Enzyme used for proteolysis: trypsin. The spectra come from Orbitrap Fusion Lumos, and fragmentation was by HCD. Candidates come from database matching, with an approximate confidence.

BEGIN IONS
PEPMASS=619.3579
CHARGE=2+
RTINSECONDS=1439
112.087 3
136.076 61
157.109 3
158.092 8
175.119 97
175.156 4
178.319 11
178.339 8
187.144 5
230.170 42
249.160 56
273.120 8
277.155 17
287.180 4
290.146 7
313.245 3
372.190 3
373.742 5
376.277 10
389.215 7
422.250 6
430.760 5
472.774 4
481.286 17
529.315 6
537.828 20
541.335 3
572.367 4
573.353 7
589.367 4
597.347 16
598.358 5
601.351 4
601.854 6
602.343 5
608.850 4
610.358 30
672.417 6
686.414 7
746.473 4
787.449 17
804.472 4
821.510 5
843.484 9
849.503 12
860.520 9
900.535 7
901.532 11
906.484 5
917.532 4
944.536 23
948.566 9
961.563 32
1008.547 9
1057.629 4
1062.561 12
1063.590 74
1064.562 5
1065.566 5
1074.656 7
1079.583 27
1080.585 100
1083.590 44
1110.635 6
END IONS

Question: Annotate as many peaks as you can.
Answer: immonium R-NH3 = 112.09, immonium Y = 136.08, y1-H2O = 157.11, y1-NH3 = 158.09, y1 = 175.12, tag ion = 230.17, a2 = 249.16, y2-NH3 = 273.12, b2 = 277.16, y2 = 290.15, y3-NH3 = 372.19, y4^2 = 373.74, y3 = 389.22, y5-NH3^2 = 422.25, y5^2 = 430.76, y6-NH3^2 = 472.77, y6^2 = 481.29, y7-NH3^2 = 529.32, y7^2 = 537.83, TNK[TMT6plex] internal = 573.35, precursor-H2O^2 = 610.36, y4 = 746.47, a5 = 821.51, y5-NH3 = 843.48, b5 = 849.50, y5 = 860.52, y6-NH3 = 944.54, b6 = 948.57, y6 = 961.56, y7-NH3 = 1057.63, b7 = 1063.59, y7 = 1074.66

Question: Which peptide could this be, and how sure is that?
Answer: {"YLTNK[TMT6plex]VDR": "99%"}

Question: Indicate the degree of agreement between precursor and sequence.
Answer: Taking 619.3587 as the calculated m/z, the error equals -1.4 ppm.

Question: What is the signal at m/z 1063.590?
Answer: At m/z 1063.590: b7, corresponding to the first 7 residues (YLTNKVD), charge 1+.